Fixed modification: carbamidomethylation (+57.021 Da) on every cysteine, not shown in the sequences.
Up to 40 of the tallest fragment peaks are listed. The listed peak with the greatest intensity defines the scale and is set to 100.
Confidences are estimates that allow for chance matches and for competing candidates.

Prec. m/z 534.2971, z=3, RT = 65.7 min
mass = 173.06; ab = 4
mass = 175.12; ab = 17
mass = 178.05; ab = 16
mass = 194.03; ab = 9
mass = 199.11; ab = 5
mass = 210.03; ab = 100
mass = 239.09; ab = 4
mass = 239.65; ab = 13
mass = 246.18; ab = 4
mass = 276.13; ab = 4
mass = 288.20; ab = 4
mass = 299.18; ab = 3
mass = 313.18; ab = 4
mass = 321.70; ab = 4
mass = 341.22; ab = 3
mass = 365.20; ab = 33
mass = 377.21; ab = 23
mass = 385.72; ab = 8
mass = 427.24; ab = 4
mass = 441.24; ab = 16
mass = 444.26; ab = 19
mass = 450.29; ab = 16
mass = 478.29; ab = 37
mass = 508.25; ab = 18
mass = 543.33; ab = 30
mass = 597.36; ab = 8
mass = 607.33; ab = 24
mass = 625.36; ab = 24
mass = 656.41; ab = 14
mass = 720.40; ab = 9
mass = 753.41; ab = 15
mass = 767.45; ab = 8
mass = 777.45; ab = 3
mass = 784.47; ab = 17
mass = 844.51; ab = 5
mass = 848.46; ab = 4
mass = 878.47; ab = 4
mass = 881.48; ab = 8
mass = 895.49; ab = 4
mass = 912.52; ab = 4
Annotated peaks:
175.12 → y1 +R
508.25 → y4 +SM(ox)V
607.33 → y5 +V
720.40 → y6 +L
848.46 → y7 +Q
365.20 → b3 +RAH
478.29 → b4 +L
239.65 → b4(2+)
625.36 → b5 +F
313.18 → b5(2+)
753.41 → b6 +Q
377.21 → b6(2+)
881.48 → b7 +Q
441.24 → b7(2+)
444.26 → y4-CH4SO
543.33 → y5-CH4SO
656.41 → y6-CH4SO
784.47 → y7-CH4SO
912.52 → y8-CH4SO
450.29 → a4
597.36 → a5
276.13 → internal FQ
341.22 → internal QLV
Proposed peptide: RAHLFQQLVSM(ox)VR
How sure: almost certain
Molecular formula: C70H117N23O18S
Calculated monoisotopic mass: 1599.8668 Da
Measured neutral mass: 1599.869 Da

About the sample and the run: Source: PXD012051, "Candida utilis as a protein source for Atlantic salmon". Sample organism: Salmo salar. Sample details: material: blood plasma. Peptides were produced with trypsin as the protease. MS/MS acquired on Q Exactive.